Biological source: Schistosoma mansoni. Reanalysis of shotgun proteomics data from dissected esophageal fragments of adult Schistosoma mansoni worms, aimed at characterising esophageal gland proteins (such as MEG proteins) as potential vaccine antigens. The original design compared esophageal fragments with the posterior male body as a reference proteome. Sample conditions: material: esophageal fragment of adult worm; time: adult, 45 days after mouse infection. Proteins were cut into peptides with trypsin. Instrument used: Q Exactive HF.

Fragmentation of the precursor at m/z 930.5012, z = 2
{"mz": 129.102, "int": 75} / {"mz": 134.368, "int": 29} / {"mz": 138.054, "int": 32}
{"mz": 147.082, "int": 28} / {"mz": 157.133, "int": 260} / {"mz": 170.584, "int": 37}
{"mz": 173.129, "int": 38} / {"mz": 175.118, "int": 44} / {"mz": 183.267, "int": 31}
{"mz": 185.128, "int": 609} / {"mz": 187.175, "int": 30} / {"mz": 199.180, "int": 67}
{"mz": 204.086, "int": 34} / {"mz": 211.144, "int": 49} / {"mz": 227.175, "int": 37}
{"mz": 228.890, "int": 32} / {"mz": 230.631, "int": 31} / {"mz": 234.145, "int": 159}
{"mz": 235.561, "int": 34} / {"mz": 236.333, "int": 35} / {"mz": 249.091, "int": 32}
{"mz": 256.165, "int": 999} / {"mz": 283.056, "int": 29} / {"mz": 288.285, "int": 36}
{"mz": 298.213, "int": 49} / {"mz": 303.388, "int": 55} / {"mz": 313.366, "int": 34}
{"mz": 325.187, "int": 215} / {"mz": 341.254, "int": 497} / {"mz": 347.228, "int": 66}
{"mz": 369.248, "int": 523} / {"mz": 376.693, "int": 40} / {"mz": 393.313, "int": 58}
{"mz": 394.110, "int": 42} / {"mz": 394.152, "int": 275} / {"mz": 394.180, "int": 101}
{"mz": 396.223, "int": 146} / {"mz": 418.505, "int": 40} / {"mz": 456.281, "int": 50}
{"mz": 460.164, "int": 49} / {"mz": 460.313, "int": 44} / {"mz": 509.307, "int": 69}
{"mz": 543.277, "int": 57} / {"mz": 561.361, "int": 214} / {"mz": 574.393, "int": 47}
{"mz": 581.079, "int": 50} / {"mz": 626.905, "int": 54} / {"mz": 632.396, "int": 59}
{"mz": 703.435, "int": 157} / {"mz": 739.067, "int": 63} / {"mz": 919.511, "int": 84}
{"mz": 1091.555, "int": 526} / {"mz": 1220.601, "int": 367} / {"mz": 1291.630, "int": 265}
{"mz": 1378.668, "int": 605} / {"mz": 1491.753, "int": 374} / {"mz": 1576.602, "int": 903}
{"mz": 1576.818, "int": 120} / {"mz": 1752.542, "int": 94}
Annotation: y2 (234.145); y3 (347.228); y4 (460.313); y5 (561.361); y6 (632.396); y7 (703.435); y9 (919.511); y11 (1091.555); y12 (1220.601); y13 (1291.630); y14 (1378.668); y15 (1491.753); b2 (185.128); b3 (256.165); b4 (369.248); y1-18 (129.102); a2 (157.133); a4 (341.254); internal-II-28 (199.180); internal-II (227.175); internal-AII (298.213)
Assignment: LAAIISAEGDSEAATLLSK, 99%
Modified residues: none
Precursor error: -0.5 ppm
Cleavages seen: 14 of 18
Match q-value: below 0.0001
Organism: Schistosoma mansoni
Order not shown by the fragments: L1-A2, G9-D10, S11-E12, S18-K19